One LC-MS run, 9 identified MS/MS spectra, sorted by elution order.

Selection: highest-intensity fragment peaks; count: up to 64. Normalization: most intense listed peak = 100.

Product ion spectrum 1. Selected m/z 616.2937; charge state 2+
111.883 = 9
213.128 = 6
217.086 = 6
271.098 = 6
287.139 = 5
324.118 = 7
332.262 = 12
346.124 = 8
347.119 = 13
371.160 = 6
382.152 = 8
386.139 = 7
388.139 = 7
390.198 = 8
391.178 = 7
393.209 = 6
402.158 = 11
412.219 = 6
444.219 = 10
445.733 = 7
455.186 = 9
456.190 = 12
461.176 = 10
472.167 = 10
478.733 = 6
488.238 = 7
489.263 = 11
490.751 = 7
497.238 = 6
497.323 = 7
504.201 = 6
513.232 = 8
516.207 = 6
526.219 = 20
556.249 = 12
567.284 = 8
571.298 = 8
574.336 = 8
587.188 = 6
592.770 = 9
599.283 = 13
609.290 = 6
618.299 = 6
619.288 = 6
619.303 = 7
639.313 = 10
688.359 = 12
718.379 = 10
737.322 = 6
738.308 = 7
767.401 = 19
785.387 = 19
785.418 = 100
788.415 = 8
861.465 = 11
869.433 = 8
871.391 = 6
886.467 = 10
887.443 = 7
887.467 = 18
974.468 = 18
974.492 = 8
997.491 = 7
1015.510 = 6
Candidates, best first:
* SEETPNENALK	90%
Theoretical neutral mass: 1230.5728 Da | Precursor error: +0.0 ppm | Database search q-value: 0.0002
Peak labels: 346.12 -> b3+, 393.21 -> y7++, 455.19 -> int PNEN, 526.22 -> b5-H2O+, 639.31 -> int PNENAL, 688.36 -> y6+, 767.40 -> y7-H2O+, 785.42 -> y7+, 869.43 -> y8-NH3+, 886.47 -> y8+, 997.49 -> y9-H2O+, 1015.51 -> y9+

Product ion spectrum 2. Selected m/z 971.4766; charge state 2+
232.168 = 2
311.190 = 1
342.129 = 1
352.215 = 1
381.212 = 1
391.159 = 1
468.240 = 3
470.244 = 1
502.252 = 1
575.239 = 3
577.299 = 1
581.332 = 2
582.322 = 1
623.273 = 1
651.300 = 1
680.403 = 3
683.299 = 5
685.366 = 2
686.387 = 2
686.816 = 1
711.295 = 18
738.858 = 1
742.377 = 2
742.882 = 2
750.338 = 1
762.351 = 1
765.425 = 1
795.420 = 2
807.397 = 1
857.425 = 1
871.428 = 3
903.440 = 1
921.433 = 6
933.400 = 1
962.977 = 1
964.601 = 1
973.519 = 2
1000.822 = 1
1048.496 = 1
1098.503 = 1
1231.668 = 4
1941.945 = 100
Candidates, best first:
* TVEEDHPIPEDVLSAYK	99%
Theoretical neutral mass: 1940.9367 Da | Precursor error: +1.0 ppm | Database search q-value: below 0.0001
Peak labels: 342.13 -> int PED, 381.21 -> y3+, 468.24 -> y4+, 502.25 -> y9-H2O++, 581.33 -> y5+, 680.40 -> y6+, 683.30 -> a6+, 711.30 -> b6+, 742.38 -> y13++, 742.88 -> y13++ M+1, 795.42 -> y7+, 871.43 -> y15++, 921.43 -> b8+, 962.98 -> precursor-NH3++, 1231.67 -> y11+, 1941.95 -> precursor+

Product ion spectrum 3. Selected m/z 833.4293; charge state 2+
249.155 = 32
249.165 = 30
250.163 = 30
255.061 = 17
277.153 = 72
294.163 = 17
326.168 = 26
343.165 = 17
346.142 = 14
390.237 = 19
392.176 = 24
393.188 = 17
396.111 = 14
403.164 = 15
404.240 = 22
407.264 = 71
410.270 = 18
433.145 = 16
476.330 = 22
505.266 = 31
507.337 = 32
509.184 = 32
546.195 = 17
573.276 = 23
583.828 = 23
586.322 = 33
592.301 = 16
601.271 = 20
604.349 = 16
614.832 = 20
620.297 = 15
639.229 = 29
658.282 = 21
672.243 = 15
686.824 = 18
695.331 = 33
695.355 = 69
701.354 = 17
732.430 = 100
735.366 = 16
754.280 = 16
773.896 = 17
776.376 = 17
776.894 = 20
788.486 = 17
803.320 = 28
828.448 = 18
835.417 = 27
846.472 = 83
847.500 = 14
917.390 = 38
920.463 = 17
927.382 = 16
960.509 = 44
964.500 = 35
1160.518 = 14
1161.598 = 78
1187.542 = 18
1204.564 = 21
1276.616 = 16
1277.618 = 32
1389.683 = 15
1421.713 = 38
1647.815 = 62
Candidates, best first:
* IYIDSNNNPEVFLK	99%
Theoretical neutral mass: 1664.8410 Da | Precursor error: +1.8 ppm | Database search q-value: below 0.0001
Peak labels: 277.15 -> b2+, 326.17 -> int PEV, 390.24 -> b3+, 407.26 -> y3+, 505.27 -> b4+, 586.32 -> int PEVFL, 592.30 -> b5+, 695.36 -> y12++, 732.43 -> y6+, 776.89 -> y13++, 828.45 -> y7-H2O+, 846.47 -> y7+, 917.39 -> b8-NH3+, 960.51 -> y8+, 1160.52 -> b10+, 1161.60 -> y10+, 1276.62 -> y11+, 1389.68 -> y12+

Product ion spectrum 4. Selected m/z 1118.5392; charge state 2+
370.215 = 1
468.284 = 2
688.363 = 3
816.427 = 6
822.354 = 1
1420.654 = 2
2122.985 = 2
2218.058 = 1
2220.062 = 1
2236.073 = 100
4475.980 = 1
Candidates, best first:
* IPSAVGYQPTLATDMGAMQER	90%
Theoretical neutral mass: 2235.0664 Da | Precursor error: -1.1 ppm | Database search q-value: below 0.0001
Peak labels: 468.28 -> b5+, 688.36 -> b7+, 816.43 -> b8+, 822.35 -> y7+, 1420.65 -> y13+, 2122.99 -> y20+, 2236.07 -> precursor+

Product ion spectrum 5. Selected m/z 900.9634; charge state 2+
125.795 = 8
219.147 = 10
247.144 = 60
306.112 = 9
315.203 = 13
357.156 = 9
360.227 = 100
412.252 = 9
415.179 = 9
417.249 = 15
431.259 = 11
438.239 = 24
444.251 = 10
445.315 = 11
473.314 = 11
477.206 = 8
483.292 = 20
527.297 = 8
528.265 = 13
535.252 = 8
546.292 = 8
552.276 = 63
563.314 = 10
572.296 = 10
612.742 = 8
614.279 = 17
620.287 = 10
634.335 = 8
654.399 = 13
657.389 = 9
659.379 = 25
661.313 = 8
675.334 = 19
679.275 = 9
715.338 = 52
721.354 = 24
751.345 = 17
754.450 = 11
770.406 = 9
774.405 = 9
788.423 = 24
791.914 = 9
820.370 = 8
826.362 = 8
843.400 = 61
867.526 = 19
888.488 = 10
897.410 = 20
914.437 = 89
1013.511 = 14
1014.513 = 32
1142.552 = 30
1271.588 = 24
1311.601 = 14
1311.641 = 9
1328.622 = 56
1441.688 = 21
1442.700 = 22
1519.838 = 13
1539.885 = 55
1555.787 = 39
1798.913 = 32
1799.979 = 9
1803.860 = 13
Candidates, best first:
* VFLIGEEVAQYNGAYK	99%
Theoretical neutral mass: 1799.9094 Da | Precursor error: +1.6 ppm | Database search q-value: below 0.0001
Peak labels: 219.15 -> a2+, 247.14 -> b2+, 360.23 -> b3+, 438.24 -> y4+, 445.32 -> a4+, 473.31 -> b4+, 535.25 -> y5-NH3+, 552.28 -> y5+, 659.38 -> b6+, 715.34 -> y6+, 721.35 -> y13++, 770.41 -> b7-H2O+, 788.42 -> b7+, 826.36 -> y7-NH3+, 843.40 -> y7+, 897.41 -> y8-NH3+, 914.44 -> y8+, 1013.51 -> y9+, 1142.55 -> y10+, 1271.59 -> y11+, 1311.60 -> y12-NH3+, 1328.62 -> y12+, 1441.69 -> y13+, 1442.70 -> y13+ M+1

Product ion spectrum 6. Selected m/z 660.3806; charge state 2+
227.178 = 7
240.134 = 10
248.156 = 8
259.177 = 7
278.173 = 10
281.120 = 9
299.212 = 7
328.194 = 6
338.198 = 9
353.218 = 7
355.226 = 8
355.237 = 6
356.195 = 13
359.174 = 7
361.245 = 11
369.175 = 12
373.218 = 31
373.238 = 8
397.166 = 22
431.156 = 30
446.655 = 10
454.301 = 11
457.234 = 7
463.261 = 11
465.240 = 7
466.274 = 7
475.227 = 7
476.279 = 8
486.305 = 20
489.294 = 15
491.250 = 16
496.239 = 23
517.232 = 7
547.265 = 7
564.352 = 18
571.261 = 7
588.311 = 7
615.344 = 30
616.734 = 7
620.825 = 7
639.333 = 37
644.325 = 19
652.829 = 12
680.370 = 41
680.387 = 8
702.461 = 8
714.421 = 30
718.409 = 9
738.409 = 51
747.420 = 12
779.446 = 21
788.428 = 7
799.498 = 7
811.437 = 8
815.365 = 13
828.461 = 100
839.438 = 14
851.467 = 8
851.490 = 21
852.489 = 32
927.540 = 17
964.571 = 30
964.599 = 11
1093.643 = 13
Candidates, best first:
* GAVGALIVYDITK	99%
Theoretical neutral mass: 1318.7497 Da | Precursor error: -2.3 ppm | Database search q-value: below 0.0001
Peak labels: 248.16 -> y2+, 356.20 -> b5+, 361.25 -> y3+, 476.28 -> y4+, 564.35 -> b7-H2O+, 639.33 -> y5+, 738.41 -> y6+, 851.49 -> y7+, 964.57 -> y8+

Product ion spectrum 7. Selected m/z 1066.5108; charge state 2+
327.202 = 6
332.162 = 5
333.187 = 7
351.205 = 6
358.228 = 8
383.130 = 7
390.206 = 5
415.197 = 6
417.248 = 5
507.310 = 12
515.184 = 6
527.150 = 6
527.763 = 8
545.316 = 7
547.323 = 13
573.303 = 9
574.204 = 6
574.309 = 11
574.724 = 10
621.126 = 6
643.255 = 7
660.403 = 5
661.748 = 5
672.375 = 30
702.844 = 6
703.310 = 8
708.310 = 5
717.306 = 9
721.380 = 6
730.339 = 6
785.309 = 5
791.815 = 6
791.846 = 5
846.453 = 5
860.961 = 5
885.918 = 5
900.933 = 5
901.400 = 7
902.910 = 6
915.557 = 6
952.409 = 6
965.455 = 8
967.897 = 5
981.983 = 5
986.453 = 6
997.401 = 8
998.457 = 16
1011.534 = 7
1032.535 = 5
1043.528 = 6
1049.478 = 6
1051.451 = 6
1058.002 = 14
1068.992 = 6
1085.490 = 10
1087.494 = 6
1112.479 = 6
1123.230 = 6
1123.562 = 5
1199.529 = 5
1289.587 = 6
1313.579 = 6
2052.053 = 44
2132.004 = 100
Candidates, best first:
* SPFLQVFNNSPDETAFYR	90%
Theoretical neutral mass: 2131.0011 Da | Precursor error: +2.8 ppm | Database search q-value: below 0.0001
Peak labels: 332.16 -> b3+, 573.30 -> b5+, 672.38 -> b6+, 900.93 -> y15++, 901.40 -> y7+, 965.46 -> y16-H2O++, 998.46 -> y8+, 1058.00 -> precursor-NH3++, 1085.49 -> y9+, 1199.53 -> y10+, 1313.58 -> y11+, 2132.00 -> precursor+

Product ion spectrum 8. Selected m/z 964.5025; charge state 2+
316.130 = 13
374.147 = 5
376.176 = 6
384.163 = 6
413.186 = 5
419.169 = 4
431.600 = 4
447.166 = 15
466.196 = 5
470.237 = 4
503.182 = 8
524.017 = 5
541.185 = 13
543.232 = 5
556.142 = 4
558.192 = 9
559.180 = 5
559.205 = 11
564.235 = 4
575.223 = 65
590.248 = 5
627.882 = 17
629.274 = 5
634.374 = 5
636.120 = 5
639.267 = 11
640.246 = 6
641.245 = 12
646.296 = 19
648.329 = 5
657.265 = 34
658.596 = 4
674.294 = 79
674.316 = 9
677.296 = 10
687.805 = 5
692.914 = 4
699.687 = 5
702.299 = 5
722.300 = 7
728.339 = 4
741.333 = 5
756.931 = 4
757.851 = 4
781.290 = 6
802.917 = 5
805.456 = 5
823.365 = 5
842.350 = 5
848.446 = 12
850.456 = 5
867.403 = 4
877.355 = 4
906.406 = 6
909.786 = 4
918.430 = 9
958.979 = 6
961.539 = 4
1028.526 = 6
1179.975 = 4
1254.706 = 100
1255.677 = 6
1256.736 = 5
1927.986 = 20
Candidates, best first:
* NSNMQVPPVITEIVSGSR	90%
Theoretical neutral mass: 1926.9833 Da | Precursor error: +3.7 ppm | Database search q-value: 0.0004
Peak labels: 316.13 -> b3+, 374.15 -> int NMQ, 419.17 -> a4+, 447.17 -> b4+, 558.19 -> b5-NH3+, 575.22 -> b5+, 646.30 -> a6+, 657.27 -> b6-NH3+, 674.29 -> b6+, 848.45 -> y8+, 961.54 -> y9+, 1254.71 -> y12+, 1927.99 -> precursor+

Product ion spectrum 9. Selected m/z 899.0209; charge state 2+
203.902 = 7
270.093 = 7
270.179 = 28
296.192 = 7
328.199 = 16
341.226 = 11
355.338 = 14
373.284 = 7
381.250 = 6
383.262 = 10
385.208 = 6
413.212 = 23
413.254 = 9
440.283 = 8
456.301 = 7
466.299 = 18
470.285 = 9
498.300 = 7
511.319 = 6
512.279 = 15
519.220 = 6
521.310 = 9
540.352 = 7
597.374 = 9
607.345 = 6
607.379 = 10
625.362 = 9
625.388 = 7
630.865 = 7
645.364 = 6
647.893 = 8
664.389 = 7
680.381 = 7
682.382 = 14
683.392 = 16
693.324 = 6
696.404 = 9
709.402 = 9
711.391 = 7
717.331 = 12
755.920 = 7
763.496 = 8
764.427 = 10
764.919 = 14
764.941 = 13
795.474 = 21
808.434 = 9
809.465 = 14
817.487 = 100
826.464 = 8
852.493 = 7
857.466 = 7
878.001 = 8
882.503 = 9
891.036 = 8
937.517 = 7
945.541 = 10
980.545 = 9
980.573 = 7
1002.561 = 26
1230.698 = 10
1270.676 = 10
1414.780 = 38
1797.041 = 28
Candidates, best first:
* VAVLGAGGGIGQPLSM(ox)LLK	99%
Theoretical neutral mass: 1796.0230 Da | Precursor error: +2.4 ppm | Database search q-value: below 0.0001
Peak labels: 270.18 -> b3+, 373.28 -> y3+, 383.26 -> b4+, 440.28 -> b5+, 511.32 -> b6+, 607.35 -> y5+, 625.36 -> b8+, 682.38 -> b9+, 755.92 -> y16-NH3++, 764.43 -> y16++, 795.47 -> b10+, 817.49 -> y7+, 852.49 -> b11+, 945.54 -> y8+, 980.55 -> b12+, 1002.56 -> y9+, 1414.78 -> y15+

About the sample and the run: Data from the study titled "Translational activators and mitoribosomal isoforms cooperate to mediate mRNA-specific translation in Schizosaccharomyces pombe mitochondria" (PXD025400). Material from Schizosaccharomyces pombe 927 was analysed. Conditions of this sample: material: mitochondria; extract: anti-cMyc immunoprecipitate. Digestion of the proteins employed trypsin. The data come from timsTOF Pro.